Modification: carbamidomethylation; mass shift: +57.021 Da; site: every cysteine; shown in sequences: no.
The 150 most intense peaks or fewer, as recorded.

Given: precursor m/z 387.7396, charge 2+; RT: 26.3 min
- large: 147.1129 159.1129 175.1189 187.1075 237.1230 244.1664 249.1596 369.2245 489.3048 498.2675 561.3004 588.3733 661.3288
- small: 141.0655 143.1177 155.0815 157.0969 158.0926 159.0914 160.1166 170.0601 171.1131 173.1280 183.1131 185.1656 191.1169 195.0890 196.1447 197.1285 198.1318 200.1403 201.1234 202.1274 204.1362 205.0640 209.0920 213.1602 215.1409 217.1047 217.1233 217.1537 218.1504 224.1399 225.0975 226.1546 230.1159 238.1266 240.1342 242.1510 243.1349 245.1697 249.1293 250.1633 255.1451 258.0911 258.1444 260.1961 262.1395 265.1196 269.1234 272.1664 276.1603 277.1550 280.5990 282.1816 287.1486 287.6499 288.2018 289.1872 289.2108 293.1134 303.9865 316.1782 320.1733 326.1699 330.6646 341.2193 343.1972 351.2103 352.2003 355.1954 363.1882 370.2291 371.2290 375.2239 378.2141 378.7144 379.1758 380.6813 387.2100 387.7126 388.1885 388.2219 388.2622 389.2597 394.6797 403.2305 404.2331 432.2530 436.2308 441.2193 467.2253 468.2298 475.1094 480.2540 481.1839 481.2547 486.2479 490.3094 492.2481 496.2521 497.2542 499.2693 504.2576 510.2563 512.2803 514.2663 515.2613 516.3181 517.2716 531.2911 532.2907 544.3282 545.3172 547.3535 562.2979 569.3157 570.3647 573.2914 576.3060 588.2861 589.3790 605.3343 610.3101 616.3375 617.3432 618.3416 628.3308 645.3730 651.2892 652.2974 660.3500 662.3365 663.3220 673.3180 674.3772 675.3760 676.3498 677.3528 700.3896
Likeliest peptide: SVVTVAAK
Match probability: 95%
Mods: none | Molecular formula: C34H63N9O11 | Theoretical neutral mass: 773.4647 Da | Precursor error: -0.1 ppm | Share of listed intensity explained: 22% | Backbone bonds with an ion: 5 of 7 | Protein: Zinc finger protein 638 (ZNF638, A0AAA9TB71) | Residues: 955-962 | Precursor neutral mass: 773.465 Da
Peak labels: a2 159.1129, y6 588.3733, b2 187.1075, y1 147.1129, y5 489.3048, y2-NH3 201.1234, y6 iso1 589.3790, y3 289.1872, internal-VTVA 371.2290, y2 218.1504, internal-TVAA 343.1972, y2-NH3 iso1 202.1274, y2-H2O 200.1403, y6-H2O 570.3647, a2 iso1 160.1166, internal-VAA 242.1510, y5 iso1 490.3094

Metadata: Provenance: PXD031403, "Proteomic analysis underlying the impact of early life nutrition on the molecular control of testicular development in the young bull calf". Species of origin: Bos taurus. Recorded for this sample: material: testes parenchyma. Digestion: trypsin. The fragmentation method was HCD, and the measurements were made on Q Exactive.